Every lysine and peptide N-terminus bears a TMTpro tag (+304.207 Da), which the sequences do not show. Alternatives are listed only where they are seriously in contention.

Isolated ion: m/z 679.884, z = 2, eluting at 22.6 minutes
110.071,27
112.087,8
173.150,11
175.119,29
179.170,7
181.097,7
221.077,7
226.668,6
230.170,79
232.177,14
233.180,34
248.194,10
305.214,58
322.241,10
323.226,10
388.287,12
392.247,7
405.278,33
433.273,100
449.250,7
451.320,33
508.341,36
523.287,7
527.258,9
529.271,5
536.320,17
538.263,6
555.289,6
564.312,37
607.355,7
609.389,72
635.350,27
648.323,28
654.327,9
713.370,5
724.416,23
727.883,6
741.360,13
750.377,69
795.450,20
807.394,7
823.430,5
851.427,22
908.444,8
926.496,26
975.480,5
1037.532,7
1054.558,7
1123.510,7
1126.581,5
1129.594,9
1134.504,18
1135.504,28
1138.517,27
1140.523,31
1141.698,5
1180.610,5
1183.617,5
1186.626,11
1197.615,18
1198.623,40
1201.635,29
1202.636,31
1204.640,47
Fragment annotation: {"451.320": "y1 +K", "508.341": "y2 +G", "609.389": "y3 +T", "724.416": "y4 +D", "795.450": "y5 +A", "926.496": "y6 +M", "433.273": "b1 +Q", "564.312": "b2 +M", "635.350": "b3 +A", "750.377": "b4 +D", "851.427": "b5 +T", "908.444": "b6 +G", "405.278": "a1", "536.320": "a2", "607.355": "a3", "823.430": "a5", "305.214": "cleaved tag"}
Sequences that fit:
* QMADTGK - almost certain
Modified residues: only the fixed ones | Monoisotopic mass: 1357.7521 Da | Explained intensity: 45% | Bonds covered: 6 of 6 | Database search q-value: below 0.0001 | From protein: Heterogeneous nuclear ribonucleoprotein U (HNRNPU, Q00839) | Measured neutral mass: 1357.753 Da | Residues whose order the peaks leave open: none

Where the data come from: Source species: Homo sapiens. Sample conditions: strain: LNCaP; material: nuclear lysate. Digested with trypsin. Run on Orbitrap Exploris 480, fragmented with HCD.